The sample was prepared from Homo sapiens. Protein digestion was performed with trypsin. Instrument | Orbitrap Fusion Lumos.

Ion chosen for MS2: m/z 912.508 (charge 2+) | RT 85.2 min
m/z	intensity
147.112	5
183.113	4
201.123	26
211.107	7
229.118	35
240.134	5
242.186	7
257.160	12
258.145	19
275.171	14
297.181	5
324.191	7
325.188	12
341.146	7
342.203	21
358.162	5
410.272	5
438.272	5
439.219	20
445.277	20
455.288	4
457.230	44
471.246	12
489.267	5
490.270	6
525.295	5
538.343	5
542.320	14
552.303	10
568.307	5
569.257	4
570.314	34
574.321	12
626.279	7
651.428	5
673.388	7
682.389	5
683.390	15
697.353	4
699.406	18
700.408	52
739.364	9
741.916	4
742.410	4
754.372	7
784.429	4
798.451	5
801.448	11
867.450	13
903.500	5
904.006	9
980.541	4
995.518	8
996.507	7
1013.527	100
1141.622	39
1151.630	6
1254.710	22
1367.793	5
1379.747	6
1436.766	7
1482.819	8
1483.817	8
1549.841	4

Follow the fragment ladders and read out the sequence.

The 2+ precursor ion, m/z 912.508, has neutral mass 1823.001 Da.

y series | from C-terminus | start H2O + H+ (19.018):
y1 147.112: +128.094 = K
y2 275.171: +128.059 = Q
y4 445.277: +170.106 = perhaps A + V, or G + L/I (order unknown)
y5 574.321: +129.044 = E
y6 673.388: +99.067 = V
y7 801.448: +128.060 = Q
y9 1013.527: +212.079 = perhaps D + P (order unknown)
y10 1141.622: +128.095 = K
y11 1254.710: +113.088 = L/I
y12 1367.793: +113.083 = L/I
y13 1482.819: +115.026 = D
From the last y ion up to MH+: 341.19 = a gap (residues unknown)

b series, N-terminal end first, starting from the mass of a proton (1.007):
b2 229.118: +228.111 = perhaps D + L/I, or E + V, or M + P (order unknown)
b3 342.203: +113.085 = L/I
b4 457.230: +115.027 = D
b5 570.314: +113.084 = L/I
b6 683.390: +113.076 = L/I
b ion 1151.630: +468.240 = a gap (residues unknown)
b ion 1379.747: +228.117 = perhaps D + L/I, or E + V (order unknown)
b ion 1436.766: +57.019 = G
b ion 1549.841: +113.075 = L/I
Last b ion to whole peptide (MH+, less water): 256.16 = perhaps K + Q (order unknown)

Sequence with mass gaps: [gap 228.111]LDLLK[gap 212.079]QVEGLQK. Any L could be I.

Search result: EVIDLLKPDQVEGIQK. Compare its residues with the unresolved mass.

The gap of 228.111 is EV, calculated 228.111.
The gap of 212.079 is PD, calculated 212.080.
Its calculated mass is 1823.004 Da, and the precursor gives 1823.001.

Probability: 99%
Fragment matches:
147.112	y1
201.123	a2
211.107	b2-H2O
229.118	b2
242.186	int. LK
257.160	y2-H2O
258.145	y2-NH3
275.171	y2
324.191	b3-H2O
341.146	int. PDQ
342.203	b3
439.219	b4-H2O
445.277	y4
455.288	int. IDLL
457.230	b4
542.320	a5
552.303	b5-H2O
569.257	int. PDQVE
570.314	b5
574.321	y5
626.279	int. PDQVEG
673.388	y6
683.390	b6
741.916	y13++
784.429	y7-NH3
798.451	y14++
801.448	y7
903.500	p-H2O++
904.006	p-NH3++
995.518	y9-H2O
996.507	y9-NH3
1013.527	y9
1141.622	y10
1151.630	b10
1254.710	y11
1367.793	y12
1379.747	b12
1436.766	b13
1482.819	y13
1483.817	y13 isotope
1549.841	b14